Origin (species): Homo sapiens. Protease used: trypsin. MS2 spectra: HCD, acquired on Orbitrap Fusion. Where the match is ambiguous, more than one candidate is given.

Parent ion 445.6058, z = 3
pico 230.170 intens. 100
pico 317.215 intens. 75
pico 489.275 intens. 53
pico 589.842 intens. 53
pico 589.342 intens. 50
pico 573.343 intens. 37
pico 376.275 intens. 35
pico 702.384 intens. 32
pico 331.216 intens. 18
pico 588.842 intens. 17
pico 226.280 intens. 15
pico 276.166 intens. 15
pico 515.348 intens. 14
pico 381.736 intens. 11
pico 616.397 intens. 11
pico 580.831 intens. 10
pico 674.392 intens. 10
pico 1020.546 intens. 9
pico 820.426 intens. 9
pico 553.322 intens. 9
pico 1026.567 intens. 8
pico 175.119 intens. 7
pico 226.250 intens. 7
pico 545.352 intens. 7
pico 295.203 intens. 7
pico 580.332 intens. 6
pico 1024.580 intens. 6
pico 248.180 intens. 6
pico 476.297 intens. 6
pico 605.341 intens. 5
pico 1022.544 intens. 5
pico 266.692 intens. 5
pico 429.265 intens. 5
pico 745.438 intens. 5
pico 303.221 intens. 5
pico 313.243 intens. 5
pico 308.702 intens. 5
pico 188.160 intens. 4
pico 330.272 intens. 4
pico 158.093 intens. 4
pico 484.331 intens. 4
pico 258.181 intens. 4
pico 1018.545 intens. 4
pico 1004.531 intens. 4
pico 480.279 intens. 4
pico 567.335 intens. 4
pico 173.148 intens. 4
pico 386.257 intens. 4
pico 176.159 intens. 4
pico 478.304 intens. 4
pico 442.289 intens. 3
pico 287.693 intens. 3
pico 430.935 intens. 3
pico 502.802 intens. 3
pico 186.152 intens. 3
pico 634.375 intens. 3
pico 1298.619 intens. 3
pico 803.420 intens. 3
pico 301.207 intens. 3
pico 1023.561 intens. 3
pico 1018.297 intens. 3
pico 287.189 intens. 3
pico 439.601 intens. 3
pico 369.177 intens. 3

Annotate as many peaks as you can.
* 376.275 = y1
* 266.692 = y2^2
* 317.215 = y3^2
* 381.736 = y4^2
* 502.802 = y6^2
* 331.216 = b1
* 573.343 = b3
* 702.384 = b4
* 803.420 = b5
* 480.279 = b6^2
* 515.348 = y2-NH3
* 258.181 = y2-NH3^2
* 616.397 = y3-NH3
* 308.702 = y3-NH3^2
* 745.438 = y4-NH3
* 303.221 = a1
* 545.352 = a3
* 674.392 = a4
* 439.601 = precursor-H2O^3
* 230.170 = cleaved tag

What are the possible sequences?
(tmt)-TLEETRK(tmt) [95%]

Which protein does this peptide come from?
TATA element modulatory factor (TMF1, P82094), residues 880 to 886.